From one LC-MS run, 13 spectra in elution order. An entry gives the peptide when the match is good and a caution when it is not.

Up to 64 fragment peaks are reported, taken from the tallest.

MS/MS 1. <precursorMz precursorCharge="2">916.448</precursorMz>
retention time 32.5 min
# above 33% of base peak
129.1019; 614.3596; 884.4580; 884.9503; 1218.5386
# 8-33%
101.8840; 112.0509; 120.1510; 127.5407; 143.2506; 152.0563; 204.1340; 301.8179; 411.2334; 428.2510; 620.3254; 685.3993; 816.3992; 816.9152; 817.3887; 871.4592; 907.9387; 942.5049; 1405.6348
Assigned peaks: 204.1340 y2 +GK | 614.3596 y6 | 685.3993 y7 +A | 871.4592 y9 +GE | 942.5049 y10 +A | 816.3992 y16++ | 428.2510 b4 | 1218.5386 b12 | 129.1019 y1-H2O | 907.9387 parent-NH3++ | 411.2334 int PANK
Possible peptides:
1. AEKVDM[+15.9949]EAAGEAPANKGK (strong, 90%)

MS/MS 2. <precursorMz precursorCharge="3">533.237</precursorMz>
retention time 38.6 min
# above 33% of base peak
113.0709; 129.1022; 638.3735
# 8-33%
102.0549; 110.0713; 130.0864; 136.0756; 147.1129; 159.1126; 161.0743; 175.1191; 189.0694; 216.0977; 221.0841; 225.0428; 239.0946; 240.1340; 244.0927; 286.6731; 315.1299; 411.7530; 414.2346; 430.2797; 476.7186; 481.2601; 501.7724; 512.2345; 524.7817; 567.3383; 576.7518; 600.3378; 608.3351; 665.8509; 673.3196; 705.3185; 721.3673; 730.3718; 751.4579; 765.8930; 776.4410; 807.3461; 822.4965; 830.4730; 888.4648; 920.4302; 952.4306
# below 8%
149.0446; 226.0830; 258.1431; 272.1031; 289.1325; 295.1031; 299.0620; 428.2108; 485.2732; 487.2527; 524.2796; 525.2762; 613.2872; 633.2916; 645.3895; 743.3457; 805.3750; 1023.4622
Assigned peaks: 175.1191 y1 +R | 805.3750 y7 | 952.4306 y8 +M[+15.9949] | 476.7186 y8++ | 1023.4622 y9 +A | 512.2345 y9++ | 576.7518 y10++ +E | 633.2916 y11++ +L | 705.3185 y13++ +GS | 189.0694 b2 +GM | 487.2527 y4-H2O | 673.3196 y13-CH4SO++ | 161.0743 a2 | 102.0549 immonium E
Possible peptides:
1. GMGSLEAM[+15.9949]ENGSKDR (strong, 90%)

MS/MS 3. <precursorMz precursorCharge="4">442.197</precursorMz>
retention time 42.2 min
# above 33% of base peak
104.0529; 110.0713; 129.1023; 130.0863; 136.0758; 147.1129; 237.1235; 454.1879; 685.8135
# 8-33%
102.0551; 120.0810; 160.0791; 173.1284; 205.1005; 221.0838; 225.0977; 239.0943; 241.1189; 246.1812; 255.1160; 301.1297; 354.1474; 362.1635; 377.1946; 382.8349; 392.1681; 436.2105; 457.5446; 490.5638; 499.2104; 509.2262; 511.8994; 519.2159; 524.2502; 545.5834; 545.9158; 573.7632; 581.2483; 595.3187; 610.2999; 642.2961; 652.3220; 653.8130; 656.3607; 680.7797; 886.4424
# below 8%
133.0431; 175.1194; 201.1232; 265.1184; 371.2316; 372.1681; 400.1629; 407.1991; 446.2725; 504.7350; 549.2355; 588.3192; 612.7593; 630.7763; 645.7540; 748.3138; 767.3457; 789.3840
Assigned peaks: 147.1129 y1 +K | 246.1812 y2 +V | 173.1284 y3++ +V | 652.3220 y5 +M[+15.9949]C[+57.0215] | 573.7632 y9++ | 642.2961 y10++ +H | 685.8135 y11++ +S | 457.5446 y11+++ | 767.3457 y12++ +Y | 511.8994 y12+++ | 545.5834 y13+++ +T | 129.1023 y1-H2O | 130.0863 y1-NH3 | 588.3192 y5-CH4SO | 610.2999 y10-CH4SO++ | 653.8130 y11-CH4SO++ | 205.1005 a2 | 225.0977 int SH | 237.1235 int TY-CO | 265.1184 int TY | 102.0551 immonium E | 104.0529 immonium M | 110.0713 immonium H | 133.0431 immonium C(cam) | 136.0758 immonium Y | 545.9158 y13+++ isotope
Possible peptides:
1. MTYSHEVEHM[+15.9949]C[+57.0215]VVK (very strong, 99%)

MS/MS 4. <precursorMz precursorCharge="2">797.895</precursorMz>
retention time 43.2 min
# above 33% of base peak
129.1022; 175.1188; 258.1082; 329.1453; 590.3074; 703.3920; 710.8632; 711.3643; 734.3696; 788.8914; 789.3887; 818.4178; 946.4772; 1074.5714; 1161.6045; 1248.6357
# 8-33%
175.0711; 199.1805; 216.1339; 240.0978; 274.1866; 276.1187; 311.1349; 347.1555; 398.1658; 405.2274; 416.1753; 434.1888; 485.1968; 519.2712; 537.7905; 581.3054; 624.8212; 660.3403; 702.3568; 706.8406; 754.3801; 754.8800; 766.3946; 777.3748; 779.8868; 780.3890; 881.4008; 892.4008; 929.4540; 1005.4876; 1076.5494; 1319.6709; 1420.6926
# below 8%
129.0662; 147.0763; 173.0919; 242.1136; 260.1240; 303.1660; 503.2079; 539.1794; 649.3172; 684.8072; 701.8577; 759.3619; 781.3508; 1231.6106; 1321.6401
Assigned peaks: 175.1188 y1 +R | 274.1866 y2 +V | 405.2274 y3 +M | 519.2712 y4 +N | 590.3074 y5 +A | 703.3920 y6 +I | 818.4178 y7 +D | 946.4772 y8 +Q | 1074.5714 y9 +K | 537.7905 y9++ | 1161.6045 y10 +S | 581.3054 y10++ | 1248.6357 y11 +S | 624.8212 y11++ | 1319.6709 y12 +A | 660.3403 y12++ | 710.8632 y13++ +T | 754.3801 y14++ +S | 175.0711 b2 +SS | 276.1187 b3 +T | 347.1555 b4 +A | 434.1888 b5 +S | 649.3172 b7 +SK | 777.3748 b8 +Q | 892.4008 b9 +D | 1005.4876 b10 +I | 929.4540 y8-NH3 | 1231.6106 y11-NH3 | 701.8577 y13-H2O++ | 702.3568 y13-NH3++ | 258.1082 b3-H2O | 329.1453 b4-H2O | 416.1753 b5-H2O | 503.2079 b6-H2O | 759.3619 b8-H2O | 147.0763 a2 | 788.8914 parent-H2O++ | 789.3887 parent-NH3++ | 173.0919 int TA | 216.1339 int SK | 242.1136 int STA-H2O | 260.1240 int STA | 303.1660 int SSK | 711.3643 y13++ isotope | 754.8800 y14++ isotope
Possible peptides:
1. SSTASSKQDIANMVR (very strong, 99%)

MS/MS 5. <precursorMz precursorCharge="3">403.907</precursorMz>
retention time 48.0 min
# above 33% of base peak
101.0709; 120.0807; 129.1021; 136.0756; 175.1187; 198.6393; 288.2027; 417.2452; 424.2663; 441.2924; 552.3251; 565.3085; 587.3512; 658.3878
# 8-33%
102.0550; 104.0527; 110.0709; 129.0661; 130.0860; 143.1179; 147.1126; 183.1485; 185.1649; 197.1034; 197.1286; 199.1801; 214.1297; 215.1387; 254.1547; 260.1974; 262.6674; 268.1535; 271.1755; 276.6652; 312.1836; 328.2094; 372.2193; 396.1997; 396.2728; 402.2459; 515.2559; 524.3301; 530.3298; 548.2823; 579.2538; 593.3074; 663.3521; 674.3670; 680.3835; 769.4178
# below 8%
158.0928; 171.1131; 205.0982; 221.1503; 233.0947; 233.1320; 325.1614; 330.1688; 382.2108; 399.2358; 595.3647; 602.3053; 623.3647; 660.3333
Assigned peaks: 175.1187 y1 +R | 288.2027 y2 +L | 417.2452 y3 +E | 530.3298 y4 +I | 587.3512 y5 +G | 658.3878 y6 +A | 214.1297 b2 +GR | 424.2663 b4 +PI | 552.3251 b5 +Q | 276.6652 b5++ | 623.3647 b6 +A | 312.1836 b6++ | 680.3835 b7 +G | 158.0928 y1-NH3 | 271.1755 y2-NH3 | 399.2358 y3-H2O | 769.4178 y7-NH3 | 197.1034 b2-NH3 | 268.1535 b5-NH3++ | 663.3521 b7-NH3 | 396.2728 a4 | 524.3301 a5 | 595.3647 a6 | 129.0661 int AG | 143.1179 int GI-CO | 171.1131 int GI | 101.0709 immonium Q | 102.0550 immonium E
Possible peptides:
1. GRPIQAGIELR (very strong, 99%)

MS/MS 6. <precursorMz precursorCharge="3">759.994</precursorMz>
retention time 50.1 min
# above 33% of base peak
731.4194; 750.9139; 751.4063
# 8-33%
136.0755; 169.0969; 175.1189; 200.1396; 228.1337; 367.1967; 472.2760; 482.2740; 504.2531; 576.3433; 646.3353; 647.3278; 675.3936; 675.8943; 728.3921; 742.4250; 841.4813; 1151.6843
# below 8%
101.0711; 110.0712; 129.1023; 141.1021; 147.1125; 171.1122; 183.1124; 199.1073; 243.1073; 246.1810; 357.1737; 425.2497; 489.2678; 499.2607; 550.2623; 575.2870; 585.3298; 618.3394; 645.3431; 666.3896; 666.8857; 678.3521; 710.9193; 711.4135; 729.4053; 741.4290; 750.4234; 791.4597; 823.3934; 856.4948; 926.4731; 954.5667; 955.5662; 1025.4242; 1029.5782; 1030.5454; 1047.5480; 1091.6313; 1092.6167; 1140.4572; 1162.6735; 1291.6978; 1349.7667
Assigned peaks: 175.1189 y1 +R | 504.2531 y4 +SQN | 575.2870 y5 +A | 1025.4242 y9 | 1140.4572 y10 +D | 228.1337 b2 +QV | 357.1737 b3 +E | 101.0711 a1 | 200.1396 a2 | 136.0755 immonium Y
Possible peptides:
1. QVEGVGYNQYDDSM[+15.9949]TASQNR (strong, 90%)
Apparently also in the isolation window: QVEAHLLQQPEVK [z=2] - 147.1125 y1 | 246.1810 y2 | 472.2760 y4 | 678.3521 b6 | 728.3921 y6 | 841.4813 y7 | 1291.6978 y11

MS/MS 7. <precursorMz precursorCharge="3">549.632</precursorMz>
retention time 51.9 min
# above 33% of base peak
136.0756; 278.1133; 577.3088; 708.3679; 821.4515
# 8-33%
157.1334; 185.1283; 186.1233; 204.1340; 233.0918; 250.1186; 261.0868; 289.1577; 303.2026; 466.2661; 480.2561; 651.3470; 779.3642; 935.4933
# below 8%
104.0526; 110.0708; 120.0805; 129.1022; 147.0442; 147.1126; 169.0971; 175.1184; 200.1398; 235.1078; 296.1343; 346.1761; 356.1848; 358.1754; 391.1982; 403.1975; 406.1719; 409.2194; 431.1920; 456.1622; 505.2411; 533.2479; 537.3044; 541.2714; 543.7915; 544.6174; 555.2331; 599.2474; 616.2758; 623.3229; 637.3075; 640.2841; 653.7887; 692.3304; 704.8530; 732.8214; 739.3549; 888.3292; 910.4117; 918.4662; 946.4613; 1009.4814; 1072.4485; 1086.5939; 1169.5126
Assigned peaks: 147.1126 y1 +K | 1086.5939 y10 | 543.7915 y10++ | 129.1022 y1-H2O | 431.1920 b4-NH3 | 186.1233 a2 | 136.0756 immonium Y
Possible peptides:
1. NVYAIGPTATIRENK (weak, 40%)
2. NYVAIGPTATIRENK (very weak, 20%)
3. something else (weak, 40%)
Two adjacent residues could be the other way round.
Apparently also in the isolation window: AIASHC[+57.0215]VMSDPASFR [z=3] - 175.1184 y1 | 185.1283 b2 | 409.2194 y3 | 480.2561 b5 | 577.3088 y5 | 640.2841 b6 | 739.3549 b7 | 779.3642 y7 | 910.4117 y8 | 1009.4814 y9 | 1072.4485 b10 | 1169.5126 b11

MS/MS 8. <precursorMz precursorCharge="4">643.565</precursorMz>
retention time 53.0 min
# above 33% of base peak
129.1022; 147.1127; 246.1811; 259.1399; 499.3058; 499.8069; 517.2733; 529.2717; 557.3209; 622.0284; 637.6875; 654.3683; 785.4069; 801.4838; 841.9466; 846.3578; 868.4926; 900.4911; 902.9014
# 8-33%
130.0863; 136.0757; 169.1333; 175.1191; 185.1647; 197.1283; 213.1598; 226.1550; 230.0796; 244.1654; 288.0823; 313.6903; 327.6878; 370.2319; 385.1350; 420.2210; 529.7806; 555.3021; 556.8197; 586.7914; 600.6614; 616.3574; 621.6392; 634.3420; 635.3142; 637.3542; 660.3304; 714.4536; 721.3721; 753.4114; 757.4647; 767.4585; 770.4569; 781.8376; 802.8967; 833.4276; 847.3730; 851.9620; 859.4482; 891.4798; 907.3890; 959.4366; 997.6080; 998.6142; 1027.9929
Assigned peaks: 175.1191 y1 +R | 420.2210 y4 +GTS | 517.2733 y5 +P | 259.1399 y5++ | 907.3890 y9 | 781.8376 y14++ | 846.3578 y15++ +E | 902.9014 y16++ +L | 959.4366 y17++ +I | 555.3021 b5 | 654.3683 b6 +V | 327.6878 b6++ | 767.4585 b7 +I | 1027.9929 b18++
Possible peptides:
1. GNRVQVILEC[+57.0215]TEHKDSGMPGTSR (strong, 90%)

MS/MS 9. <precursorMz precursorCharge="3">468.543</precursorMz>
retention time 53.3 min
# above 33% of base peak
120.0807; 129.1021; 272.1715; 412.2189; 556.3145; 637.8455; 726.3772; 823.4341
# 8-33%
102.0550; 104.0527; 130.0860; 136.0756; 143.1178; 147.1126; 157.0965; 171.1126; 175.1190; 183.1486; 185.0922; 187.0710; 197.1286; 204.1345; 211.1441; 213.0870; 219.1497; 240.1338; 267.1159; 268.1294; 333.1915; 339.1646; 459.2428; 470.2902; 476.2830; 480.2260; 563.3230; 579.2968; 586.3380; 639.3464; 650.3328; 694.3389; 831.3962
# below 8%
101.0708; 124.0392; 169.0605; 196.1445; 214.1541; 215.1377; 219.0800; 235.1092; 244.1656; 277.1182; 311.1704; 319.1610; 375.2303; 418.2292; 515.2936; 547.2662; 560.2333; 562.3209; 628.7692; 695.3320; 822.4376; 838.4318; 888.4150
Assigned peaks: 147.1126 y1 +K | 375.2303 y3 +ID | 628.7692 y10++ | 129.1021 y1-H2O | 130.0860 y1-NH3 | 235.1092 a2 | 104.0527 immonium M | 120.0807 immonium F | 136.0756 immonium Y
Possible peptides:
1. FDMDYNKDIDK (strong, 90%)

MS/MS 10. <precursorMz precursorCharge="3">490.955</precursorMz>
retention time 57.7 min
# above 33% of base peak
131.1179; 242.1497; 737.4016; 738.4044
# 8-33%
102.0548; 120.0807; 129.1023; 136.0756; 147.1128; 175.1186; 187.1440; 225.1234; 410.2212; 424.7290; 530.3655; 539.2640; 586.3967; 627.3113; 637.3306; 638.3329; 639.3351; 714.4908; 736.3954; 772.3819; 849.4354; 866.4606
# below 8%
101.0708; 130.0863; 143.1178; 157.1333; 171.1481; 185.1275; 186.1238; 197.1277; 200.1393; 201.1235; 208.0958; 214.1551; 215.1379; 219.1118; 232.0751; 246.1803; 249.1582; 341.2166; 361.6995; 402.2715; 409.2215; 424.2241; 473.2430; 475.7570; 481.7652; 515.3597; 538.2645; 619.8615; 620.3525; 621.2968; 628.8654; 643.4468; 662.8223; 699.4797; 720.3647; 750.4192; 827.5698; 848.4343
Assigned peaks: 147.1128 y1 +K | 246.1803 y2 +V | 402.2715 y4 +GV | 515.3597 y5 +L | 586.3967 y6 +A | 699.4797 y7 +I | 772.3819 b7 | 129.1023 y1-H2O | 130.0863 y1-NH3 | 102.0548 immonium E
Possible peptides:
1. KTLENGEIALGVVK (strong, 90%)

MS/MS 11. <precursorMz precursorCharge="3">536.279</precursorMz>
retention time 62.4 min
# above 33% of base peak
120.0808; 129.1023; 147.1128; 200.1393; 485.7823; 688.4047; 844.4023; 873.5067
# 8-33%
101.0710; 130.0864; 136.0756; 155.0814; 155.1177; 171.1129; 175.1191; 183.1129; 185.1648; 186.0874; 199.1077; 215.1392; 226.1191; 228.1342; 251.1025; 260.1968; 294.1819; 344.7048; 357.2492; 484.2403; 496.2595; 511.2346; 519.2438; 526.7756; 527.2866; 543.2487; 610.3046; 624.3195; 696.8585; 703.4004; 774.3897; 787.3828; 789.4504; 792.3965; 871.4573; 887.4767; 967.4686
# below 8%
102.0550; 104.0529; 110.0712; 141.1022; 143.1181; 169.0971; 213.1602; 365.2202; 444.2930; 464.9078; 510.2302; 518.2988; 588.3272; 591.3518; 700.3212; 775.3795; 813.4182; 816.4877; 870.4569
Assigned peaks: 147.1128 y1 +K | 260.1968 y2 +L | 357.2492 y3 +P | 591.3518 y5 +FS | 688.4047 y6 +P | 344.7048 y6++ | 789.4504 y7 +T | 543.2487 b5 | 129.1023 y1-H2O | 130.0864 y1-NH3 | 226.1191 b2-NH3 | 101.0710 immonium Q | 120.0808 immonium F
Possible peptides:
1. NKDGQFQTPFSPLK (very strong, 99%)
Apparently also in the isolation window: NLGYQMAFK [z=2] - 228.1342 b2 | 294.1819 y2 | 365.2202 y3 | 496.2595 y4 | 624.3195 y5 | 787.3828 y6 | 844.4023 y7

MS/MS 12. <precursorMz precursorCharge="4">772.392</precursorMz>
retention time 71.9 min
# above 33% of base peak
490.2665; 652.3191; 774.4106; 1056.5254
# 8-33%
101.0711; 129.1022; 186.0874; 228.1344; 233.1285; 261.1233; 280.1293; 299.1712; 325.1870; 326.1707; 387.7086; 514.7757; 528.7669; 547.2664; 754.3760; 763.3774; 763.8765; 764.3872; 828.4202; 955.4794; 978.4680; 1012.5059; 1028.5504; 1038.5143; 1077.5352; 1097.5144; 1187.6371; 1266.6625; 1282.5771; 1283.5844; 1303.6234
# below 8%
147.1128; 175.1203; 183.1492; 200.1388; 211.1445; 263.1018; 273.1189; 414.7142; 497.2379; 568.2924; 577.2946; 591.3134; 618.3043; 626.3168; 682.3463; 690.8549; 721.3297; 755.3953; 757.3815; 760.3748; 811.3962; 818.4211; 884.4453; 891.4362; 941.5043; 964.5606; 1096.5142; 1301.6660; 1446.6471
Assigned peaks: 175.1203 y1 +R | 774.4106 y8 | 387.7086 y8++ | 228.1344 b2 +QV | 757.3815 b7 | 828.4202 b8 +A | 941.5043 b9 +L | 626.3168 b6-NH3 | 811.3962 b8-NH3 | 101.0711 a1 | 200.1388 a2 | 273.1189 int SGQ | 299.1712 int NAL
Possible peptides:
1. QVSNITNALSGQVAGVQTTSGNGQPGTGSTVR (weak, 60%)
2. something else (weak, 40%)

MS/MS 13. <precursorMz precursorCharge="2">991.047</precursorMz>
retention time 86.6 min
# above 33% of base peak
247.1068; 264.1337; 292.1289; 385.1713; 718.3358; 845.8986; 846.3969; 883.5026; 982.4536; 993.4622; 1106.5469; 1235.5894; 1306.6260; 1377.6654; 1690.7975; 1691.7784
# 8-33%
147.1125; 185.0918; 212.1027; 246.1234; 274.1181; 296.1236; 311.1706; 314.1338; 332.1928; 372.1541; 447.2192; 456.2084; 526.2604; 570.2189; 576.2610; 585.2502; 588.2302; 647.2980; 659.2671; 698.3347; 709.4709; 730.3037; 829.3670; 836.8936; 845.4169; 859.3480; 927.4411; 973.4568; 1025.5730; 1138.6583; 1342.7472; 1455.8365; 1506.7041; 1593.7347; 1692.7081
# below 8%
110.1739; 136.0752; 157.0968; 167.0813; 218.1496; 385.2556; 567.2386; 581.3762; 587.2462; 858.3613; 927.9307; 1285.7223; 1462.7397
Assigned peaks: 385.2556 y3 +PLR | 581.3762 y5 +PV | 709.4709 y6 +K | 1025.5730 y10 | 1138.6583 y11 +L | 1285.7223 y12 +F | 1342.7472 y13 +G | 1455.8365 y14 +I | 883.5026 y17++ +PNV | 526.2604 b5 | 296.1236 b3-NH3
Possible peptides:
1. NTPNVIGFLGGSDKPVPLR (strong, 90%)
Apparently also in the isolation window: QYPSEAAELFQAAEDNAK [z=2] - 147.1125 y1 | 218.1496 y2 | 292.1289 b2 | 332.1928 y3 | 447.2192 y4 | 576.2610 y5 | 647.2980 y6 | 718.3358 y7 | 846.3969 y8 | 993.4622 y9 | 1106.5469 y10 | 1235.5894 y11 | 1306.6260 y12 | 1377.6654 y13 | 1506.7041 y14 | 1593.7347 y15 | 1690.7975 y16

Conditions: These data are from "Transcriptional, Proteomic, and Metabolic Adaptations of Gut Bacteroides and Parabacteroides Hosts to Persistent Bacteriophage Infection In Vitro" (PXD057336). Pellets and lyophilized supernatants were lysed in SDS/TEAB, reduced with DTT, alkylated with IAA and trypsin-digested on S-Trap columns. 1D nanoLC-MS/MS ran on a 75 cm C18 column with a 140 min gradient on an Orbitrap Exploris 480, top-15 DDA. Cleaved with trypsin. The peptide ions were fragmented by HCD; the mass spectrometer was Orbitrap Exploris 480.